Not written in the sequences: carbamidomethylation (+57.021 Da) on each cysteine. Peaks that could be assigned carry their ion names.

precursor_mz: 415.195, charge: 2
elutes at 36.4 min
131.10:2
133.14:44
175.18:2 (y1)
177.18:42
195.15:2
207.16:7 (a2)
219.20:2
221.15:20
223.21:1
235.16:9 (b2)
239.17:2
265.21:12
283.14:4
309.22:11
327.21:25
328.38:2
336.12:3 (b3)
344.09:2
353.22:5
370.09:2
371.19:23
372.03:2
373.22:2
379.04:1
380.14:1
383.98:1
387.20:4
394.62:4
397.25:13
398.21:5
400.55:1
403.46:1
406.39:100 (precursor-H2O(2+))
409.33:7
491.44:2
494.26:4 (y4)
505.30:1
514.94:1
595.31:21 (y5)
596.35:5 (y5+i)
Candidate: SFTFDGR (very likely, 85%)
Molecular formula: C37H52N10O12; Intensity explained: 38%; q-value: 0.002; Protein's organism: Mus musculus; Order not fixed by the main ion series: S1-F2, F4-G6

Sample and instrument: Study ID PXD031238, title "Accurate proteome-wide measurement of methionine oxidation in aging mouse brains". organism=Mus musculus. Experimental condition: strain: C57BL/6; material: brain cortex. Protease: trypsin. Acquired on Orbitrap Fusion Lumos with CID. MS2 resolution: low (0.5 m/z tolerance).